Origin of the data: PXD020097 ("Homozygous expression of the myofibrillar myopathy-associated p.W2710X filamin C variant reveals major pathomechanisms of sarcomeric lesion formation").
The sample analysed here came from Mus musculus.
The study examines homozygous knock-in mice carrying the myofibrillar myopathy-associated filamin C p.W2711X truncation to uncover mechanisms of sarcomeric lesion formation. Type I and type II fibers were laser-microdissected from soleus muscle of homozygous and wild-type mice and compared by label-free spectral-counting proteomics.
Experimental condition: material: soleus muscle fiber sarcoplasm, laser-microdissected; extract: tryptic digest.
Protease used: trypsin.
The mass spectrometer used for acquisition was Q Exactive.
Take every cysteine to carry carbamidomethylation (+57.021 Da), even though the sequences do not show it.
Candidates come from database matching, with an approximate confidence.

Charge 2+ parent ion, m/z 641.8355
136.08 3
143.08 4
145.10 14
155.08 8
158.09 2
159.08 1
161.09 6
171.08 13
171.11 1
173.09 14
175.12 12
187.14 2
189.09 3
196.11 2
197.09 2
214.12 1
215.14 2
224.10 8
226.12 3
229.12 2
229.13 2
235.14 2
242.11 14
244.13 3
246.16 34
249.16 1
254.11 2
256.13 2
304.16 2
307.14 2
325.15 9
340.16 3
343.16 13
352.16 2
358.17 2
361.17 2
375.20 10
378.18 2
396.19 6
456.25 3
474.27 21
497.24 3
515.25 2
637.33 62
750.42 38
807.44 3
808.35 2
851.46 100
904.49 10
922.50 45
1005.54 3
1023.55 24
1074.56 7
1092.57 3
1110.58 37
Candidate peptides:
* ATSTATLYVEAR: confident, 99%
Mods: none | Calculated monoisotopic mass: 1281.6565 Da | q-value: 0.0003 | Taxon: Mus musculus | Neutral mass: 1281.656 Da | Order taken from the database: A1-T2
Peak assignments:
- 136.08: Imm-Y
- 145.10: a2
- 155.08: b2-18
- 158.09: y1-17
- 161.09: internal TS-28
- 171.08: internal TS-18
- 173.09: b2
- 175.12: y1
- 187.14: internal TL-28
- 189.09: internal TS
- 215.14: internal TL
- 229.12: internal VE
- 229.13: y2-17
- 242.11: b3-18
- 246.16: y2
- 343.16: b4-18
- 358.17: y3-17
- 361.17: b4
- 375.20: y3
- 474.27: y4
- 515.25: b6-18
- 637.33: y5
- 750.42: y6
- 851.46: y7
- 904.49: y8-18
- 922.50: y8
- 1005.54: y9-18
- 1023.55: y9
- 1092.57: y10-18
- 1110.58: y10